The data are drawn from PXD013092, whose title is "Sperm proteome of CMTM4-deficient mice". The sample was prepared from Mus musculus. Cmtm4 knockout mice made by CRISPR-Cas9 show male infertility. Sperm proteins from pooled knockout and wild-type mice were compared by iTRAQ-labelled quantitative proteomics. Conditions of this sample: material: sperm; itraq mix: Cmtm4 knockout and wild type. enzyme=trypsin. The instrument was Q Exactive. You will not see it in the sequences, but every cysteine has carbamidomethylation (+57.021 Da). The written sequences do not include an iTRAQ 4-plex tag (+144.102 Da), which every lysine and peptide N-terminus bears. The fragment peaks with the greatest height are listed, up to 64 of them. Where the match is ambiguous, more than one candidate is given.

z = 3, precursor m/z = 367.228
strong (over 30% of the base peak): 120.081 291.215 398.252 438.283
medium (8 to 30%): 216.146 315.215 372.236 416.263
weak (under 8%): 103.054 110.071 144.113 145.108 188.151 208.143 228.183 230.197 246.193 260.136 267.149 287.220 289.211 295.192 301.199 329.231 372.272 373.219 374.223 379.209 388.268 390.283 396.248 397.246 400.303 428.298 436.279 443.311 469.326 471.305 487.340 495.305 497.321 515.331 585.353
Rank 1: AVTVFFK
Posterior probability: 0.99
Runners-up: none
Backbone bonds with an ion: 6 of 6
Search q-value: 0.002
Source protein: Monocarboxylate transporter 2 (Slc16a7, O70451)
Location: 40-46
Observed mass: 1098.662 Da
Residues whose order the peaks leave open: none
Fragment assignments: {"120.08": "immonium F", "145.11": "intact tag", "188.15": "a1", "216.15": "b1", "287.22": "a2", "291.22": "y1", "315.22": "b2", "388.27": "a3", "398.25": "b3-H2O", "416.26": "b3", "438.28": "y2", "487.34": "a4", "497.32": "b4-H2O", "515.33": "b4", "585.35": "y3"}